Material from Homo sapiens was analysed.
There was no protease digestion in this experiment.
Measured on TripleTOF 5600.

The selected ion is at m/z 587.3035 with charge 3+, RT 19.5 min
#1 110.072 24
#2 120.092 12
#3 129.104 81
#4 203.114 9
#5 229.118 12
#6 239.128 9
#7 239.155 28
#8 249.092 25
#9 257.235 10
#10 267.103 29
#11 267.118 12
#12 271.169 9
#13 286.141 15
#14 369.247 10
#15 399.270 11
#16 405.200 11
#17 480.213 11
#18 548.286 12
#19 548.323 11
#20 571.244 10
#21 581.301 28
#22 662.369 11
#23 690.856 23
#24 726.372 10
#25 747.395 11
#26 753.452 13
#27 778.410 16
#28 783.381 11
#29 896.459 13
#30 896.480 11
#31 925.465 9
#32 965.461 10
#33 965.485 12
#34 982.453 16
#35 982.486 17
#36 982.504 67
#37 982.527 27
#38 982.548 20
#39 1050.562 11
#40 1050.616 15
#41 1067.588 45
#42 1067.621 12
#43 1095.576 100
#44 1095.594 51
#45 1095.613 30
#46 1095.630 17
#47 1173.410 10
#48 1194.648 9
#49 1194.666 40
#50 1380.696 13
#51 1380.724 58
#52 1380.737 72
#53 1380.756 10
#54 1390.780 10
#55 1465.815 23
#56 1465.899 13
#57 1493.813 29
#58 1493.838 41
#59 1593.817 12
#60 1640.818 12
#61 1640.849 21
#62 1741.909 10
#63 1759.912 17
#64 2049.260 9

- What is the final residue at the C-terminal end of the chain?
  That is threonine (T).

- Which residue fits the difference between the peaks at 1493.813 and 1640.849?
  Delta = 147.036; match: methionine (M) with oxidation (residue mass 147.035).

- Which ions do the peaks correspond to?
  y2 (267.103), y9 (982.486), b7 (778.410), b9 (982.504), b10 (1095.594), b11 (1194.666), b12²⁺ (662.369), b13 (1380.724), b13²⁺ (690.856), b14 (1493.813), b14²⁺ (747.395), b15 (1640.849), y2-H2O (249.092), b9-NH3 (965.485), a14 (1465.815), precursor-H2O³⁺ (581.301), precursor (1759.912), VEG internal (286.141), imm H (110.072)

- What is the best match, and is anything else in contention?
  AKVIHDNFGIVEGLM[Oxidation]T (firm)

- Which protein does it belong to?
  Glyceraldehyde-3-phosphate dehydrogenase (GAPDH, P04406), residues 161 to 176.